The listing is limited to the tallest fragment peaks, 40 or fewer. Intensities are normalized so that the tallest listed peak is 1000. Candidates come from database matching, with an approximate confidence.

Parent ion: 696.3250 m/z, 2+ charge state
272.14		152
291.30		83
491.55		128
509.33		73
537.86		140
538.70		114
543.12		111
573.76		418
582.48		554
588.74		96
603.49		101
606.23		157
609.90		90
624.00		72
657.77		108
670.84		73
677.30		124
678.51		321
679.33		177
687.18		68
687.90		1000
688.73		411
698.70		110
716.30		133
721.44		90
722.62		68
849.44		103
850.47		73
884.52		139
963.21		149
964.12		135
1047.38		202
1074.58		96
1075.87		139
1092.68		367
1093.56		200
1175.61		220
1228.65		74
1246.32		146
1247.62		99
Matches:
#1 WIENKDDAEGSK (confidence 99%)
Monoisotopic mass: 1390.6365 Da
Precursor mass error: -0.7 ppm
Share of listed intensity explained: 25%
Protein match: Pyruvate:ferredoxin oxidoreductase (nifJ, A0A4P9C5U9)
Taxon: Eubacterium maltosivorans
Observed mass: 1390.635 Da
Assignments: 291.30 -> y3+, 606.23 -> y6+, 721.44 -> y7+, 849.44 -> y8+, 963.21 -> y9+, 1092.68 -> y10+, 603.49 -> y11++, 543.12 -> b4+, 537.86 -> y10-H2O++, 1228.65 -> b11-NH3+, 272.14 -> a2+, 687.18 -> p-H2O++, 1093.56 -> y10+ 13C

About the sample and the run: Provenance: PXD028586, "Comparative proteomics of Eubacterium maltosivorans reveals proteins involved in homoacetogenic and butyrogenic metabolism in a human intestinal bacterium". The sample is from Eubacterium maltosivorans. The sample: material: cells; time: late exponential phase. Proteolysis was carried out with trypsin. Spectra were recorded on LTQ Orbitrap using CID fragmentation. Fragment m/z values are accurate only to about 0.5.